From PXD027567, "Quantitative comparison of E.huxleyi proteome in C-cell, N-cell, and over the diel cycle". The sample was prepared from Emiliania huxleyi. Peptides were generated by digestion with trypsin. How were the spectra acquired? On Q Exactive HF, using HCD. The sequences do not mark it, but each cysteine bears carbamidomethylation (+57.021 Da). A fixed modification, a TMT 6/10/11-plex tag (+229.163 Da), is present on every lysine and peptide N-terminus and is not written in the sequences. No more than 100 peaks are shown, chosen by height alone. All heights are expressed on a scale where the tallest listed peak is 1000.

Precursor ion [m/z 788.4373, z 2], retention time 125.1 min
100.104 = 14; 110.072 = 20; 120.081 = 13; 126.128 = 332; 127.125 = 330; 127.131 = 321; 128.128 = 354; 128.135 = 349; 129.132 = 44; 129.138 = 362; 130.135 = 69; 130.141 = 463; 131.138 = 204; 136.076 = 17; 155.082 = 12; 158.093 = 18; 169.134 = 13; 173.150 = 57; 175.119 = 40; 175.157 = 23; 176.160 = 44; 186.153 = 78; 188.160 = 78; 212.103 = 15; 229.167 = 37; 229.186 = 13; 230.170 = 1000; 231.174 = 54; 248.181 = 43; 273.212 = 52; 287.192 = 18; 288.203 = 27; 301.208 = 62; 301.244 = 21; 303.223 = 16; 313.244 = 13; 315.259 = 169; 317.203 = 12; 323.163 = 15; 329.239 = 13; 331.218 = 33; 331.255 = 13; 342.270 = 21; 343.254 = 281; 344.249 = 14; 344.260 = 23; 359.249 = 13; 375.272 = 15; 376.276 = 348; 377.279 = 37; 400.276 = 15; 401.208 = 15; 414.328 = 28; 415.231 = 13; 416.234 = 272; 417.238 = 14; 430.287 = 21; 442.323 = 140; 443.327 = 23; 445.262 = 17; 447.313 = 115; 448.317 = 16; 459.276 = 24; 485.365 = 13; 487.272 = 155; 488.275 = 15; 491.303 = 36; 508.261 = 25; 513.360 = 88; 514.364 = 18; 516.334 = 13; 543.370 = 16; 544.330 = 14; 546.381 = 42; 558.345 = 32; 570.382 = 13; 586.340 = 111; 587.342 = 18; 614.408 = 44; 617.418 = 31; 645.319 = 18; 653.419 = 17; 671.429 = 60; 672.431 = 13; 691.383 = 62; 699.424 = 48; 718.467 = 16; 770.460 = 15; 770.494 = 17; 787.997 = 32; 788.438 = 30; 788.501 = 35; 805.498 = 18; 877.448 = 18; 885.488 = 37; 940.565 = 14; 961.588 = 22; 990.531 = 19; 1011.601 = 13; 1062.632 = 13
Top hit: ADAVLADAEDK
Assignment confidence: 99%
Runners-up: none
Molecular formula: C62[13C]8H116N14[15N]2O24
Calculated mass: 1574.8557 Da
Backbone bonds with an ion: 9 of 10
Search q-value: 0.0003
Source protein: Uncharacterized protein (EMIHUDRAFT_464972, R1BPC9)
Location: 86-96
Taxon: Emiliania huxleyi
Order taken from the database: A8-E9
Peaks accounted for:
* 126.128 = reporter ion
* 127.125 = reporter ion
* 127.131 = reporter ion
* 128.128 = reporter ion
* 128.135 = reporter ion
* 129.132 = reporter ion
* 129.138 = reporter ion
* 130.135 = reporter ion
* 130.141 = reporter ion
* 131.138 = reporter ion
* 230.170 = whole tag
* 231.174 = whole tag+i
* 273.212 = a1
* 301.208 = b1
* 359.249 = y1-NH3
* 376.276 = y1
* 377.279 = y1+i
* 416.234 = b2
* 417.238 = b2+i
* 459.276 = a3
* 487.272 = b3
* 488.275 = b3+i
* 491.303 = y2
* 558.345 = a4
* 586.340 = b4
* 587.342 = b4+i
* 691.383 = y4
* 699.424 = b5
* 770.460 = b6
* 788.438 = precursor^2
* 877.448 = y6
* 885.488 = b7
* 990.531 = y7
Probable co-eluting peptide: IVATGVSTAVAK, charge 2, m/z 788.00; its peaks: b2 442.323, y2 447.313, b3 513.360, y3 546.381, b4 614.408, y4 617.418, b5 671.429, y5 718.467, b6 770.494, y6 805.498, y8 961.588, y9 1062.632